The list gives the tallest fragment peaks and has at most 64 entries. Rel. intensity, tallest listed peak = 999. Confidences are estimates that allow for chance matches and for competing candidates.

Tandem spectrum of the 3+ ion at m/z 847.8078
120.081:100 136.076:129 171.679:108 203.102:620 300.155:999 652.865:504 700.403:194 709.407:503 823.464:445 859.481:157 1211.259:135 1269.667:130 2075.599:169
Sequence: [TMT6plex]-K[TMT6plex]EGNASGTTLLDALDAILPPS
Certainty: probable, 90%
Chemical formula: C106[13C]8H191N25[15N]2O37 | Calculated mass: 2540.4103 Da | Precursor mass error: -3.4 ppm | Share of listed intensity explained: 78% | Protein's organism: Danio rerio | Measured neutral mass: 2540.402 Da | Termini: one end was not made by the enzyme | Order not fixed by the main ion series: K1-T9, L11-D12, A13-L18, P20-S21
Fragment ions:
203.102,y2
300.155,y3
652.865,b9^2
700.403,b10-18^2
709.407,b10^2
823.464,b12^2

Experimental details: Organism of origin: Danio rerio. The sample: material: liver; time: 21 days exposure. Digested with trypsin. The instrument was Q Exactive.